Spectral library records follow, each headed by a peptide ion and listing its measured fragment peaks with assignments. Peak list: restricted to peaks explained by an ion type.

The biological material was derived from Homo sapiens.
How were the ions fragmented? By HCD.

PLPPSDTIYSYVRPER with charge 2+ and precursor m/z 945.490
[1715.858, 4] b15
[1679.857, 3] y14
[1582.794, 4] y13
[1489.779, 3] b13
[1283.685, 7] y10
[1069.549, 2] y8
[936.986, 10] prec-NH3^2
[936.488, 7] prec-H2O^2
[906.478, 2] y7
[896.967, 4] y15^2
[840.424, 100] y14^2
[831.912, 29] y14-NH3^2
[831.418, 8] y14-H2O^2
[792.400, 3] y13^2 M+1
[791.895, 2] y13^2
[642.343, 14] y10^2
[607.313, 3] b6
[401.215, 6] y3
[397.173, 8] internal PPSD
[211.144, 8] b2
[183.150, 6] a2
[175.119, 10] y1
Chance of being right: 99%

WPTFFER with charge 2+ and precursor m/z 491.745
[796.401, 100] y6
[778.397, 7] y6-H2O
[699.349, 44] y5
[598.302, 40] y4
[451.232, 21] y3
[434.201, 2] y3-NH3
[398.704, 17] y6^2
[385.186, 2] b3
[287.135, 3] y2-NH3
[284.143, 2] b2
[256.146, 3] a2
[175.120, 12] y1
[159.093, 49] immonium W
[120.082, 4] immonium F
Chance of being right: 99%

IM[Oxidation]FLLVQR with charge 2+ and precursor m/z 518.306
[922.521, 8] y7
[858.521, 4] y7-CH4SO
[775.485, 100] y6
[758.462, 2] y6-NH3
[628.416, 25] y5
[521.281, 5] b4
[515.332, 28] y4
[493.285, 3] a4
[486.307, 4] prec-CH4SO^2
[461.762, 2] y7^2
[429.763, 2] y7-CH4SO^2
[408.196, 17] b3
[402.247, 17] y3
[390.185, 1] b3-H2O
[385.221, 2] y3-NH3
[344.198, 4] b3-CH4SO
[303.178, 9] y2
[295.112, 4] internal M[Oxidation]F
[286.151, 2] y2-NH3
[267.117, 4] internal M[Oxidation]F-CO
[261.128, 30] b2
[197.129, 10] b2-CH4SO
[175.119, 7] y1
[120.081, 2] immonium F
Chance of being right: 99%

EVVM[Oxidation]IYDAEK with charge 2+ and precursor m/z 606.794
[984.476, 23] y8
[885.402, 37] y7
[821.398, 24] y7-CH4SO
[738.364, 59] y6
[625.282, 50] y5
[492.737, 25] y8^2
[462.217, 23] y4
[460.737, 19] y8-CH4SO^2
[457.209, 33] b4-H2O
[347.192, 24] y3
[310.174, 31] b3-H2O
[258.143, 15] y2-H2O
[247.109, 25] internal VM[Oxidation]
[229.116, 47] b2
[211.107, 15] b2-H2O
[201.123, 100] a2
[147.112, 65] y1
[136.075, 90] immonium Y
[130.086, 30] y1-NH3
[129.102, 60] y1-H2O
[102.055, 35] a1
[86.097, 100] immonium L/I
[84.081, 63] immonium K-NH3
[84.045, 33] immonium E-H2O
Chance of being right: 99%